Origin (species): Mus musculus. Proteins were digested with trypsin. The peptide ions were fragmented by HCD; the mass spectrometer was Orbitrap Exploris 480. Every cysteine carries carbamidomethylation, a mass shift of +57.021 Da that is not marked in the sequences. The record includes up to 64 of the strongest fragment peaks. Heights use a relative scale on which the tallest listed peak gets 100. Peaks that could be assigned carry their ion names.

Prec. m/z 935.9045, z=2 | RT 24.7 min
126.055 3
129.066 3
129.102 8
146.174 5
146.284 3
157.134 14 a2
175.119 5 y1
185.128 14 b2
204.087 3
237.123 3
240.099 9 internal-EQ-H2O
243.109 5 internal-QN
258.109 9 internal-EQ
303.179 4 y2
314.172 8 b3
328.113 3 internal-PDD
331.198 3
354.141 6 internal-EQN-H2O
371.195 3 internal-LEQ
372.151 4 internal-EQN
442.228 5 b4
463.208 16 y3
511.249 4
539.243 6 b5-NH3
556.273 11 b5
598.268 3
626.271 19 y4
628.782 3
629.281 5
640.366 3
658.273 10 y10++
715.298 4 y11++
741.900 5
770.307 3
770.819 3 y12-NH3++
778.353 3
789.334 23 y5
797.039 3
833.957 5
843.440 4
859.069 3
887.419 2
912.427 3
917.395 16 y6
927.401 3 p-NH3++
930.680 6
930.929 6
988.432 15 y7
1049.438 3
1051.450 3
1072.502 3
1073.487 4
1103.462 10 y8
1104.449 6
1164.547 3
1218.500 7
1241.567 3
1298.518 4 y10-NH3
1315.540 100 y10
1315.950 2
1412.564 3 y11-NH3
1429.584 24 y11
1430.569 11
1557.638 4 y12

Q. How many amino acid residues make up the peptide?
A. 15 residues.

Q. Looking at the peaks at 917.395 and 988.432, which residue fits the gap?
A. A residue mass of 71.037, that of alanine (A), matches the observed gap of 71.037.

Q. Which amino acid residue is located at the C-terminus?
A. Arginine (R)

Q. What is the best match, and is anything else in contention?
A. ALEQNPDDAQYYCQR
Probability: 99%

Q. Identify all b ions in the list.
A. b2, b3, b4 and b5.

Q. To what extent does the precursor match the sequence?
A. theoretical_mz=935.9049; error=-0.4 ppm.